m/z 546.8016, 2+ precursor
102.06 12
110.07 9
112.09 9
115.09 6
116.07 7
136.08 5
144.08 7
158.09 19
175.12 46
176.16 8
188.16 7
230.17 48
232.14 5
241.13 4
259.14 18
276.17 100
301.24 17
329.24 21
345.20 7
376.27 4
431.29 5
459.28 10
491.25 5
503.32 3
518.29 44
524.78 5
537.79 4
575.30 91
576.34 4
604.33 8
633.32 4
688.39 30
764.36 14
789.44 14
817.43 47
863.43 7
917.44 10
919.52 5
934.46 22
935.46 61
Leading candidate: (tmt)-VMDLETR, very strong
Matched intensity: 71%
Source protein: Lissencephaly-1 homolog (v1g242515, A7S338)
Organism: Nematostella vectensis
Precursor neutral mass: 1091.589 Da
Order taken from the database: none
Interpreted peaks: 102.06 -> immonium E, 112.09 -> immonium R-NH3, 158.09 -> y1-NH3, 175.12 -> y1, 230.17 -> whole tag, 259.14 -> y2-NH3, 276.17 -> y2, 301.24 -> a1, 329.24 -> b1, 518.29 -> y4, 537.79 -> precursor-H2O++, 575.30 -> b3, 633.32 -> y5, 688.39 -> b4, 764.36 -> y6, 789.44 -> a5, 817.43 -> b5

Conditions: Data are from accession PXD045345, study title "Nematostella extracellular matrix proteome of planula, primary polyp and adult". The sample originates from Nematostella vectensis. Mesoglea decellularized with N-lauryl-sarcosinate and water washes; proteins solubilized in 1 M DTT at 90 °C, TCA precipitated, SP3 trypsin digestion, TMT10plex labelling pooled as TMT9plex, offline high pH RP fractionation, LC-MS/MS on Q Exactive. Recorded for this sample: material: decellularized mesoglea (extracellular matrix). Digestion was done with trypsin. Measurements were performed with Q Exactive as the instrument.